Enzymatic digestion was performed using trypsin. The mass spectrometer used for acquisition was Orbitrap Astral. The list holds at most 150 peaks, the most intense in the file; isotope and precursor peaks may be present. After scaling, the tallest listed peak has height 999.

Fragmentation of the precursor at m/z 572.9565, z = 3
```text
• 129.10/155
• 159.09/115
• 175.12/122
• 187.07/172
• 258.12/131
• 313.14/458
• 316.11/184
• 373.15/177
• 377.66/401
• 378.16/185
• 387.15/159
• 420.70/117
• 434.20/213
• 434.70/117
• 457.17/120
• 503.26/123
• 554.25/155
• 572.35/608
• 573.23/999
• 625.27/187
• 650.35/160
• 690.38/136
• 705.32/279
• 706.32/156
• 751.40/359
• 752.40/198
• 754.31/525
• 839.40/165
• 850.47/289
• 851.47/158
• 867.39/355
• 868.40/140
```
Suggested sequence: RHESDELVTNFELK, fairly high, 90%
Mods: none | Chemical formula: C74H117N21O26 | Monoisotopic mass: 1715.8479 Da | Intensity explained: 52% | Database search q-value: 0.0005 | Residues whose order the peaks leave open: R1-D5, N10-K14
Peak labels: y5 650.35, y6 751.40, y7 850.47, b5 625.27, b5(2+) 313.14, b6 754.31, b6(2+) 377.66, b7 867.39, b7(2+) 434.20, y1-H2O 129.10, a7 839.40, b6(2+) isotope 378.16, b7(2+) isotope 434.70, y6 isotope 752.40, y7 isotope 851.47, b7 isotope 868.40